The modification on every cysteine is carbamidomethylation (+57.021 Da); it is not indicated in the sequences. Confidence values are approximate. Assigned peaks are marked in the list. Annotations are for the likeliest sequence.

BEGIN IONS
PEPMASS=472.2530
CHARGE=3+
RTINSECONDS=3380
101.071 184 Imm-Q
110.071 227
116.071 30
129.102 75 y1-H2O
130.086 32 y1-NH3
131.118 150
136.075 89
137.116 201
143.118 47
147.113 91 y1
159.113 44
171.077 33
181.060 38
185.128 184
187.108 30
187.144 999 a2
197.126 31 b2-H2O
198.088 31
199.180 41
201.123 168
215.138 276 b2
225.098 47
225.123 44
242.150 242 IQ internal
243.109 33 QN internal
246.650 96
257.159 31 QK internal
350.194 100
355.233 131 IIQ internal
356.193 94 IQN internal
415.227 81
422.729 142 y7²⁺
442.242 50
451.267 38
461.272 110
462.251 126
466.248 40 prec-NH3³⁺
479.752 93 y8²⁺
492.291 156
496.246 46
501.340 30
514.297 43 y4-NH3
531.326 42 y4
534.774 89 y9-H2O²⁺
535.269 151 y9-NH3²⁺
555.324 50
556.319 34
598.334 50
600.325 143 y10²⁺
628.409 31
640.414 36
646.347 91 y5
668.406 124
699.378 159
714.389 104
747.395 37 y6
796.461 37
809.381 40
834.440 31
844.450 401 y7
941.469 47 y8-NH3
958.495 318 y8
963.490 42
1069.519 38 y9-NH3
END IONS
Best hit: TIIQNPTDQQKK with an M+1 precursor
Estimated confidence: likely, 75%
Alternatives: TIIQ[+0.9840]NPTDQQKK [unlikely, 10%]
The extra dalton could be deamidation or an isotope peak.

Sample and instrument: The sample material stems from Homo sapiens. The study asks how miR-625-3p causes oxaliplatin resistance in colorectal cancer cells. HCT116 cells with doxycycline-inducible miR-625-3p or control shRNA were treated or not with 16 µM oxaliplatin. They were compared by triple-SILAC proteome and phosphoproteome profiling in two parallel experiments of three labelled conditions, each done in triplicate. Sample details: strain: HCT116; material: cells; medium: SILAC RPMI 1640 with dialysed fetal bovine serum; method: triple SILAC, Q Exactive DDA Top12 proteome. Proteolysis was carried out with trypsin. Fragmentation method: HCD.